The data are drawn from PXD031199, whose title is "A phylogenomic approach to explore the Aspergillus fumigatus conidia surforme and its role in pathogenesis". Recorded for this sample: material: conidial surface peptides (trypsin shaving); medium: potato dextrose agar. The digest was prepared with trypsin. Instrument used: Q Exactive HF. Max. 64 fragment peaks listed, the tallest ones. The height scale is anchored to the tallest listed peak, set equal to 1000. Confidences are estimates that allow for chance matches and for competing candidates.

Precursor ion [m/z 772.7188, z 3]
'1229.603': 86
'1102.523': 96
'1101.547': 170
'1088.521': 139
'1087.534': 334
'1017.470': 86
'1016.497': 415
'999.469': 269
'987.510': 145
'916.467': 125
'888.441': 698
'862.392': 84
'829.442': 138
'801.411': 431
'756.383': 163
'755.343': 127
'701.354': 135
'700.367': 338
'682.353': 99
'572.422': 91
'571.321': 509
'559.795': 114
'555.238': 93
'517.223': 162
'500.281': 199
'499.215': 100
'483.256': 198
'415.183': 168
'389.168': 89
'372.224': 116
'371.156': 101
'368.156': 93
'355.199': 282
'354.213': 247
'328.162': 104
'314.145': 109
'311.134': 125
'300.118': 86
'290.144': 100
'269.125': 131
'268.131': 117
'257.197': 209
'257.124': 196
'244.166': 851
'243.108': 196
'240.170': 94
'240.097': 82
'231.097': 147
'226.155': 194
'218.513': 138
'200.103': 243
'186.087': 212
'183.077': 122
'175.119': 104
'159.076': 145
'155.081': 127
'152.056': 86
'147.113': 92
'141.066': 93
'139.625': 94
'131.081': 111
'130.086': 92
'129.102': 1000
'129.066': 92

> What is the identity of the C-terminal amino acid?
Lysine, symbol K.

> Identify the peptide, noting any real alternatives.
KKPSTESASAGGQAQSTEAQQPK
Posterior probability: 99%

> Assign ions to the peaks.
* 129.066 = int. AG
* 129.102 = b(2) 2+
* 130.086 = y(1)-NH3
* 131.081 = int. SA-CO
* 141.066 = int. SA-H2O
* 147.113 = y(1)
* 159.076 = int. SA
* 186.087 = int. GQ
* 200.103 = int. QA
* 226.155 = y(2)-H2O
* 231.097 = int. TE
* 240.170 = b(2)-NH3
* 243.108 = int. GGQ
* 244.166 = y(2)
* 257.124 = int. QQ
* 257.197 = b(2)
* 314.145 = int. AGGQ
* 328.162 = int. QAQ
* 354.213 = y(3)-H2O
* 355.199 = y(3)-NH3
* 372.224 = y(3)
* 389.168 = int. TESA
* 415.183 = int. PSTE
* 483.256 = y(4)-NH3
* 500.281 = y(4)
* 571.321 = y(5)
* 682.353 = y(6)-H2O
* 700.367 = y(6)
* 801.411 = y(7)
* 829.442 = b(8)
* 888.441 = y(8)
* 916.467 = b(9)
* 987.510 = b(10)
* 999.469 = y(9)-NH3
* 1016.497 = y(9)
* 1087.534 = y(10)
* 1101.547 = b(12)
* 1229.603 = b(13)

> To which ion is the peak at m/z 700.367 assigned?
The peak at m/z 700.367 is the ion y(6), which here means the last 6 residues (EAQQPK), charge 1+.